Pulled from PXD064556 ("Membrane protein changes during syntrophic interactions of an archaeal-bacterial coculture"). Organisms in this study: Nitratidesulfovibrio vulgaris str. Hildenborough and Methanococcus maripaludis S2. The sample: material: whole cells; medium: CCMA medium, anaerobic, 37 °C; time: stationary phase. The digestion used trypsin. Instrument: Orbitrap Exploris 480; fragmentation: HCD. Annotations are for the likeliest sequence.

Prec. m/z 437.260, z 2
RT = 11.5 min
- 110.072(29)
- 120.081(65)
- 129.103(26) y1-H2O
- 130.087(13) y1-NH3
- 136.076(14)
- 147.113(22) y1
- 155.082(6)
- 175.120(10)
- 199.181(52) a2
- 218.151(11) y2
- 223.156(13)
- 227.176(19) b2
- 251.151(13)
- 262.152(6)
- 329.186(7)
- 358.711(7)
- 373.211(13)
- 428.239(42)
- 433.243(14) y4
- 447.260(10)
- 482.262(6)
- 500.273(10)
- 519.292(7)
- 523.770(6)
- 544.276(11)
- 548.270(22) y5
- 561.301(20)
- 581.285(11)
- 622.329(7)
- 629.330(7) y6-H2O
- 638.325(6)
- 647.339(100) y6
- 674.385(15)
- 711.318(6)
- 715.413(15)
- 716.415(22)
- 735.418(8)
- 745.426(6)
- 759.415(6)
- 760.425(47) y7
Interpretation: ILVDNTAK
ID confidence: very high, 99%
Other contenders: none found
Calculated mass: 872.4967 Da
Intensity explained: 46%
Protein: Metallo-beta-lactamase domain-containing protein (MMP0581, Q6LZP3)
Order taken from the database: N5-T6